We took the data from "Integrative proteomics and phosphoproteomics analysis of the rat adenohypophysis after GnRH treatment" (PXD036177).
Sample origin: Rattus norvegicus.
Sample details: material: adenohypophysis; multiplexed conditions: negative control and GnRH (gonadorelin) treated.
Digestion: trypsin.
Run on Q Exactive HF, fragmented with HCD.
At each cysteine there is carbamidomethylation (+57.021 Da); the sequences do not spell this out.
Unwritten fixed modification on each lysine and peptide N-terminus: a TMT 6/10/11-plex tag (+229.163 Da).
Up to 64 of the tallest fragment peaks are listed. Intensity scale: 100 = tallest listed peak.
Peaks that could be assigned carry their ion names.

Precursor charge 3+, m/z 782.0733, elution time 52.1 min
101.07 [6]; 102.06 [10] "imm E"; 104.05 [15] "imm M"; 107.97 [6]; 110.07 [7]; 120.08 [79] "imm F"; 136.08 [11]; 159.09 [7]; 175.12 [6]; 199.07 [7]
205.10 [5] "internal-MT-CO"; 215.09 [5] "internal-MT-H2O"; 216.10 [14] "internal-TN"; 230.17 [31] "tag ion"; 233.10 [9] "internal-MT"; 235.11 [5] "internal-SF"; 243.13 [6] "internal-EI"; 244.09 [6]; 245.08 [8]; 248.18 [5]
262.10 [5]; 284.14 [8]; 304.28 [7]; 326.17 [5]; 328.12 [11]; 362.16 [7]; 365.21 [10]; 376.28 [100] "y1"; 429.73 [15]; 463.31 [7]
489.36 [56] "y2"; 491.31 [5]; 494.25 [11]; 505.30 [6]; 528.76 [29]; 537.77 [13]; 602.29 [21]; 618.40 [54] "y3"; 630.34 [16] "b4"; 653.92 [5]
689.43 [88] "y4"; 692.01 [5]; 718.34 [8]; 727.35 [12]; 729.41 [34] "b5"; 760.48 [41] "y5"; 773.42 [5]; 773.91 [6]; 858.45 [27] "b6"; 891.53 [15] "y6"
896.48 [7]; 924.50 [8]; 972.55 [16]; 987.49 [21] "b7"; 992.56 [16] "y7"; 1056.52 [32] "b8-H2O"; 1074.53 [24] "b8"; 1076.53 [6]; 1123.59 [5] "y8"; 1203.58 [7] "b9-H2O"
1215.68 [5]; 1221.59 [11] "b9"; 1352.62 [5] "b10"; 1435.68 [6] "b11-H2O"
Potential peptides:
1. NATNVEQ(+0.98)SFMTMAAEIK (99%)
Formula: C95[13C]8H168N22[15N]2O33S2 | Calculated mass: 2343.1856 Da | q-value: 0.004 | Neutral mass: 2343.198 Da | Order not shown by the fragments: N1-N4